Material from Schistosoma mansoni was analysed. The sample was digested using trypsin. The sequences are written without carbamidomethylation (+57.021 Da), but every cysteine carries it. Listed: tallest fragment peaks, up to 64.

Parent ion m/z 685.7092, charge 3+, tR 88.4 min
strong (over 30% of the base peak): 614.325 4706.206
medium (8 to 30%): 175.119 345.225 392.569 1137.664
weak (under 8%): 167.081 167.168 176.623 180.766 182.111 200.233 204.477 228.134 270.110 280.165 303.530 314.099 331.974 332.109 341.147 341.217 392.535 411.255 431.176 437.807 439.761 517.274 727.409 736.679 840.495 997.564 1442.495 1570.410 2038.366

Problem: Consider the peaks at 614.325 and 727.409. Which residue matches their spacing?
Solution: A gap of 113.084 fits leucine or isoleucine (L/I), residue mass 113.084.

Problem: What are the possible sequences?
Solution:
* DSEVLNLFPSILIPGDAVR | 0.99

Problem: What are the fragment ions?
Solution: y1 at 175.119 | y3 at 345.225 | y5 at 517.274 | y6 at 614.325 | y7 at 727.409 | y8 at 840.495 | y11 at 1137.664 | b3 at 332.109 | b4 at 431.176 | b3-H2O at 314.099 | internal LN at 228.134 | internal PGD at 270.110 | internal PGDA at 341.147 | internal LNL at 341.217

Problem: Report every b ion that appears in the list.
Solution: b3 and b4.

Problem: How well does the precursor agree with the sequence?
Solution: From the calculated m/z, 685.7089, an error of +0.5 ppm follows.